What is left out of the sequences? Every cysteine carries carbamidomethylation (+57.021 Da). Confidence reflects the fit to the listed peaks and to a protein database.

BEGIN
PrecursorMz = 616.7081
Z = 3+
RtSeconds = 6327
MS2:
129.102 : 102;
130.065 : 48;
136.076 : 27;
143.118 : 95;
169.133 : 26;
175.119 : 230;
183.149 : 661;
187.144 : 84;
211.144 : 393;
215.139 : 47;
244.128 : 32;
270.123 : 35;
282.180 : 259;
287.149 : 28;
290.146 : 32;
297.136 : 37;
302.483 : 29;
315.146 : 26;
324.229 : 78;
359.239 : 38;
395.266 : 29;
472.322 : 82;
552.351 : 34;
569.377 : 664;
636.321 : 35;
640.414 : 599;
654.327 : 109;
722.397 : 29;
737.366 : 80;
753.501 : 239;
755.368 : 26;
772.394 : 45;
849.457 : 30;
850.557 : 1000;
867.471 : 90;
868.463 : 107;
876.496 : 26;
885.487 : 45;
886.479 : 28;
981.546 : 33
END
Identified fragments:
175.119  y1 +R
359.239  y3 +LA
472.322  y4 +L
569.377  y5 +P
640.414  y6 +A
753.501  y7 +I
850.557  y8 +P
315.146  b2 +QW
772.394  b6
885.487  b7 +I
552.351  y5-NH3
297.136  b2-H2O
654.327  b5-NH3
755.368  b6-NH3
867.471  b7-H2O
868.463  b7-NH3
981.546  b8-NH3
287.149  a2
183.149  internal-LP-CO
187.144  internal-LT-CO
211.144  internal-LP
215.139  internal-LT
244.128  internal-DK
282.180  internal-PIA
324.229  internal-ILP
395.266  internal-LPIA
Best hit: QWDKLTILPIAPLLAR
How sure: 0.99
Mass error: -0.4 ppm
Backbone bonds with an ion: 10 of 15
Stretches of unproven order: Q1-W2, D3-T6, L14-A15

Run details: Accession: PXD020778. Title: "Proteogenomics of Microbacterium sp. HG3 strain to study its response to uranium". Derived from Microbacterium sp. Experimental condition: strain: HG3. Protein digestion was performed with trypsin. Measured on Q Exactive HF.